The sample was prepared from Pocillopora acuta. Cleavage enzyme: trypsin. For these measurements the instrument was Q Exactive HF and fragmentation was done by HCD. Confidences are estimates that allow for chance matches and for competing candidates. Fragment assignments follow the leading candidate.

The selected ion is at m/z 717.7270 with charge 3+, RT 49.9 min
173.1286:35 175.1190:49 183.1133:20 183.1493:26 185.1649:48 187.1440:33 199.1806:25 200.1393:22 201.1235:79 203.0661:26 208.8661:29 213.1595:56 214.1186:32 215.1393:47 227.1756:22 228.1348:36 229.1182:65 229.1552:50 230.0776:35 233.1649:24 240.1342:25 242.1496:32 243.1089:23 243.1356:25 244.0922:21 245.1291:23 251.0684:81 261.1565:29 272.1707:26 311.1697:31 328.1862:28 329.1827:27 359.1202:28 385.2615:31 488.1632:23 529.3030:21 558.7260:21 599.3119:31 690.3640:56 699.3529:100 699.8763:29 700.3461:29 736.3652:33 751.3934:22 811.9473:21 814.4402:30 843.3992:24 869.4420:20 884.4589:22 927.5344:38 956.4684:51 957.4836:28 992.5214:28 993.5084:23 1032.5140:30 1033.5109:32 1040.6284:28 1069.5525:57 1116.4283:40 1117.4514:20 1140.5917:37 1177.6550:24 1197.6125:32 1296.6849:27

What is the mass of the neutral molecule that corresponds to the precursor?
(m/z − 1.00728) × 3 = 2150.159 Da.

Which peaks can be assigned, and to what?
229.1552	y2+
230.0776	b2+
359.1202	b3+
488.1632	b4+
956.4684	b8+
1069.5525	b9+
1140.5917	b10+
1197.6125	b11+
599.3119	b11++
1296.6849	b12+
690.3640	b13-H2O++
214.1186	int GGV
228.1348	int AGV
242.1496	int LAG
243.1089	int QGG
329.1827	int AGVT

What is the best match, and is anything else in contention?
NDEELNKLLAGVTIAQGGVLP
P(correct): 99%

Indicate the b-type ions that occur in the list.
b2, b3, b4, b8, b9, b10, b11 and b12.

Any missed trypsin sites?
Yes, 1; the enzyme did not cut after K7.